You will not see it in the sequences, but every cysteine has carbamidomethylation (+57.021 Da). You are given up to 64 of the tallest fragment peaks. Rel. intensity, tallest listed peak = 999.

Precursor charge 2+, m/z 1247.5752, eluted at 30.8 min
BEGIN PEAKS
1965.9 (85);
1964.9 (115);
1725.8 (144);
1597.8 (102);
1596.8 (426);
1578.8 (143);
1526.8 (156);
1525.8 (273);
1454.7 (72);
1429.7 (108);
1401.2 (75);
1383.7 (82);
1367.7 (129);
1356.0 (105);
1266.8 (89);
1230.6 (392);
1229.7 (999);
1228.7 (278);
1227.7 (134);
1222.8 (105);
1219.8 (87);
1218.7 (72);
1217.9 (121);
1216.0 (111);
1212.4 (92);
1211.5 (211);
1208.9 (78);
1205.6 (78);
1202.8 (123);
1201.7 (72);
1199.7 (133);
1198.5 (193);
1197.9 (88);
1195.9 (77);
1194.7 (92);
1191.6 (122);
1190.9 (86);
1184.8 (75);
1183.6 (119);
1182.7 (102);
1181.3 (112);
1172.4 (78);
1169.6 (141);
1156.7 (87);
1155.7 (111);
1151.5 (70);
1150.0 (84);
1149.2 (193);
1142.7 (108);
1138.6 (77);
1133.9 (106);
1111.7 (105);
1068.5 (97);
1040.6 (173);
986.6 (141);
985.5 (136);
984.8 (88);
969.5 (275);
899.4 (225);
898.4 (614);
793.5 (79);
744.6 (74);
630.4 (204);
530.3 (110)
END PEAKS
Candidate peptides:
1) LPGGGGAGSDEAGTGAGAAAAPAAEPEER (confidence 0.90)
Modified residues: none
Theoretical neutral mass: 2493.1368 Da
Share of listed intensity explained: 32%
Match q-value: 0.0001
Source protein: Lebercilin domain-containing protein (CHLRE_14g612750v5, A0A2K3CXC7)
Measured neutral mass: 2493.136 Da
Ion assignments:
530.3,y(4)
1040.6,y(10)
1111.7,y(11)
1182.7,y(12)
1367.7,y(15)
1596.8,y(18)
1725.8,y(19)
1142.7,y(27)++
1383.7,b(18)
1454.7,b(19)
1964.9,b(25)
898.4,b(11) or y(8)
969.5,b(12) or y(9)
1525.8,y(17) or b(20)
1578.8,y(18)-H2O or b(21)-H2O
1597.8,y(18) M+1
1965.9,b(25) M+1

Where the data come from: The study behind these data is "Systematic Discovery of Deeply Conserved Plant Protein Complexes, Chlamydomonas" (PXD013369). This one is from Chlamydomonas reinhardtii. Recorded for this sample: run type: fraction series; material: whole cells; fraction: 50. Protein cleavage by trypsin. For these spectra the fragmentation method was CID. MS2 resolution: low (0.5 m/z tolerance).